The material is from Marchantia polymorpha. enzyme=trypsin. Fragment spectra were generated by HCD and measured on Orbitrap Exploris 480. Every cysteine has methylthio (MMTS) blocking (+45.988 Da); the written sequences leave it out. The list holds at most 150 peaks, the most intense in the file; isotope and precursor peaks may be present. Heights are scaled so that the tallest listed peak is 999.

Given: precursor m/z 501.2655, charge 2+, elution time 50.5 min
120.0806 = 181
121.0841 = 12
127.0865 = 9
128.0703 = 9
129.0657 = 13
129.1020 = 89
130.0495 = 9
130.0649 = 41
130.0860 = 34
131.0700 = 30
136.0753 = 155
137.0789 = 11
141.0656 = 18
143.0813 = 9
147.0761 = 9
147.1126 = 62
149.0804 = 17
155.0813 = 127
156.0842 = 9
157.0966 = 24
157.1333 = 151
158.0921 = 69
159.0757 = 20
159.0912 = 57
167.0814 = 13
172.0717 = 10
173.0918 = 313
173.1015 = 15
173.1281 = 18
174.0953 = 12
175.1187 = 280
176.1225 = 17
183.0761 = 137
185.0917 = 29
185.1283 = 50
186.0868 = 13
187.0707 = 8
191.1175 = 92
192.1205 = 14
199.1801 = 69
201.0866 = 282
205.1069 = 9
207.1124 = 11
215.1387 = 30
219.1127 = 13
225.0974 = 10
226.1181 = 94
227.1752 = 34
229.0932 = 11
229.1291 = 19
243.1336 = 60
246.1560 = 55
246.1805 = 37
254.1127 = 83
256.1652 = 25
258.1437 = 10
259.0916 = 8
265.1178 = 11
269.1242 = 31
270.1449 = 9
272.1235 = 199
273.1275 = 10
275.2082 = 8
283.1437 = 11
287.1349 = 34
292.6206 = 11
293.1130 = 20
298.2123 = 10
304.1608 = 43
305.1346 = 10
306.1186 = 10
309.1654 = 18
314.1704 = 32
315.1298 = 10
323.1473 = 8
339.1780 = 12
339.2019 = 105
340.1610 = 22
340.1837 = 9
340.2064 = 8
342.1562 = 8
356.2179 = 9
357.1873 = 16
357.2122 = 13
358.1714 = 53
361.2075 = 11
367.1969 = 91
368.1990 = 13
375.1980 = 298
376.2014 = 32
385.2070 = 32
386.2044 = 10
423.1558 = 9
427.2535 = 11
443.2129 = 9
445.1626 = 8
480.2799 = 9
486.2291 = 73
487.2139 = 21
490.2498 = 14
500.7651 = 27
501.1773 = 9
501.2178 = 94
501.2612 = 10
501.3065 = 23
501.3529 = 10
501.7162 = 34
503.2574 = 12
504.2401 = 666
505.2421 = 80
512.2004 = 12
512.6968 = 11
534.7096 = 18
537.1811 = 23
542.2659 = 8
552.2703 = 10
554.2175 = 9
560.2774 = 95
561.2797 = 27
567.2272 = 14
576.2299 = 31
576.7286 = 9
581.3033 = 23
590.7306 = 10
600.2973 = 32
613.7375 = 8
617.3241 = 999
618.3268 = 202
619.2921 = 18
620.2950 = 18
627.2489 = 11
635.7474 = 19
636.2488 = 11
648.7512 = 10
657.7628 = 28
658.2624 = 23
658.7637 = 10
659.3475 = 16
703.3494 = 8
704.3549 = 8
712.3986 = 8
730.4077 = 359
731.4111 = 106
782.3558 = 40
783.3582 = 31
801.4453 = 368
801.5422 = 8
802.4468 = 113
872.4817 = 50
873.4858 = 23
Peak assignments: 175.1187: y(1) | 304.1608: y(2) | 375.1980: y(3) | 504.2401: y(4) | 617.3241: y(5) | 309.1654: y(5) 2+ | 730.4077: y(6) | 801.4453: y(7) | 872.4817: y(8) | 201.0866: b(2) | 272.1235: b(3) | 385.2070: b(4) | 158.0921: y(1)-NH3 | 287.1349: y(2)-NH3 | 357.1873: y(3)-H2O | 358.1714: y(3)-NH3 | 486.2291: y(4)-H2O | 487.2139: y(4)-NH3 | 600.2973: y(5)-NH3 | 712.3986: y(6)-H2O | 183.0761: b(2)-H2O | 254.1127: b(3)-H2O | 367.1969: b(4)-H2O | 480.2799: b(5)-H2O | 173.0918: a(2) | 357.2122: a(4) | 143.0813: int. AA | 157.1333: int. AL-CO | 185.1283: int. AL | 199.1801: int. LL-CO | 215.1387: int. LE-CO | 227.1752: int. LL | 243.1336: int. LE | 256.1652: int. AAL | 298.2123: int. ALL | 314.1704: int. LEA | 356.2179: int. LLE | 427.2535: int. ALLE | 443.2129: int. LEAE | 174.0953: a(2) M+1 | 176.1225: y(1) M+1 | 273.1275: b(3) M+1 | 368.1990: b(4)-H2O M+1 | 376.2014: y(3) M+1 | 505.2421: y(4) M+1 | 618.3268: y(5) M+1 | 731.4111: y(6) M+1 | 802.4468: y(7) M+1 | 873.4858: y(8) M+1
Proposed peptide: EAALLEAER
Certainty: 0.99
PTMs: none; Molecular formula: C42H72N12O16; Error: -2.5 ppm; Matched intensity: 69%; Bonds covered: 8 of 8; Precursor neutral mass: 1000.516 Da; Residues whose order the peaks leave open: none